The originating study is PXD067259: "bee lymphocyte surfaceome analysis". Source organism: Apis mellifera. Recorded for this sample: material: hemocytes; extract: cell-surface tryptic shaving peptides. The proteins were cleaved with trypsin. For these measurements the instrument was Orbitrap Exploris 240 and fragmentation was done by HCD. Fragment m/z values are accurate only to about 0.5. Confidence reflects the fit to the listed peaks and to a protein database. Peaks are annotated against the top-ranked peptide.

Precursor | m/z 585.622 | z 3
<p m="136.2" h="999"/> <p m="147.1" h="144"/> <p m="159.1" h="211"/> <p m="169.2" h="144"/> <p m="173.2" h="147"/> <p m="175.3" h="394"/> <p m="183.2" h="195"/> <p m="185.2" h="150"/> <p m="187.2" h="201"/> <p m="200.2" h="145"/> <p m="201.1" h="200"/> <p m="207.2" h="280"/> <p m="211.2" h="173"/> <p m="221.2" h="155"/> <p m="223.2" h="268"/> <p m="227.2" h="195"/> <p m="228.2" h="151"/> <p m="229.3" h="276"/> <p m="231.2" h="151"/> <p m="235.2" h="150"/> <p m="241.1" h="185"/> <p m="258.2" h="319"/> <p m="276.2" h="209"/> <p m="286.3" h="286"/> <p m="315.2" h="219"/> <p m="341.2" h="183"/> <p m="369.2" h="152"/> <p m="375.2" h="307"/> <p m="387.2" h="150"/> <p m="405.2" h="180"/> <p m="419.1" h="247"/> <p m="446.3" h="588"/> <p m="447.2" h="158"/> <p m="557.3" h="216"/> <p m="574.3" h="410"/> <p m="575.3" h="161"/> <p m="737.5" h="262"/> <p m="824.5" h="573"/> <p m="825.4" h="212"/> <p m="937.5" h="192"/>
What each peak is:
* 175.3 = y1
* 375.2 = y3
* 446.3 = y4
* 574.3 = y5
* 737.5 = y6
* 824.5 = y7
* 937.5 = y8
* 286.3 = b2
* 557.3 = y5-NH3
* 258.2 = a2
* 136.2 = immonium Y
* 159.1 = immonium W
* 447.2 = y4 M+1
* 575.3 = y5 M+1
* 825.4 = y7 M+1
Likeliest peptide: VWQFQELSYQAAER
Estimated confidence: near certain, 99%
Modifications: none | Intensity explained: 53% | Bond coverage: 8 of 13 | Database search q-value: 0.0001 | Source protein: UDP-glucose:glycoprotein glucosyltransferase isoform X1 (LOC412198, A0A7M7ISX2) | Protein positions: 344-357 | Taxon: Apis mellifera | Observed mass: 1753.844 Da | Residues the ladder does not order: V1-W2, Q3-E6, A12-E13